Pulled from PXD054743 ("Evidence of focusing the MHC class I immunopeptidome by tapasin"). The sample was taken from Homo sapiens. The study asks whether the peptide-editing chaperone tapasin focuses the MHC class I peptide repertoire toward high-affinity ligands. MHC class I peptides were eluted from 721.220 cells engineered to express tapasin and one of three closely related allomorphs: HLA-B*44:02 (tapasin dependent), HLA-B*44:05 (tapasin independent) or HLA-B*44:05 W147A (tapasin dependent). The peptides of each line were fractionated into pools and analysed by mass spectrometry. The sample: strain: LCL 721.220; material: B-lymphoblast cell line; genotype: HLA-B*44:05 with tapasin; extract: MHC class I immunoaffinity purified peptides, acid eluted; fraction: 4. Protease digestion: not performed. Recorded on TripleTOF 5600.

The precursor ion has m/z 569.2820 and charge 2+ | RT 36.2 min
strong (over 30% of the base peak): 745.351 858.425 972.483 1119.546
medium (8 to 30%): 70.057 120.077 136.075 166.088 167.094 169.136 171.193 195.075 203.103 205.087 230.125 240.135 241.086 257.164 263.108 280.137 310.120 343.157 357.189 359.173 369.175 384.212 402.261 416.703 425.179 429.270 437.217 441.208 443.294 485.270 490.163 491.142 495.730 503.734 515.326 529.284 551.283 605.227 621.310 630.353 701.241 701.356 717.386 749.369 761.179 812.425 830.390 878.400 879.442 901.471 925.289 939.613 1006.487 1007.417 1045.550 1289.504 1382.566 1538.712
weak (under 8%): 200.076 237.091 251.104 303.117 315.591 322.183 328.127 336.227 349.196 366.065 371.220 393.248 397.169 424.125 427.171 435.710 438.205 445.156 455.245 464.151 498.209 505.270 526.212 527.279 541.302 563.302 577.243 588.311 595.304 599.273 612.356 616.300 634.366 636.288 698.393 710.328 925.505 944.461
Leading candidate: AERTASEINF
Assignment confidence: 99%
Not ruled out: n/a
PTMs: none | Share of listed intensity explained: 21% | Backbone bonds with an ion: 5 of 9 | Source protein: Mitogen-activated protein kinase kinase kinase kinase 5 (MAP4K5, Q9Y4K4) | Measured neutral mass: 1136.549 Da | Order not fixed by the main ion series: A1-R3, T4-S6
Identified fragments: 745.351 (b7) | 858.425 (b8) | 972.483 (b9) | 166.088 (y1) | 357.189 (b3) | 441.208 (b4-NH3) | 616.300 (b6) | 599.273 (b6-NH3) | 588.311 (a6)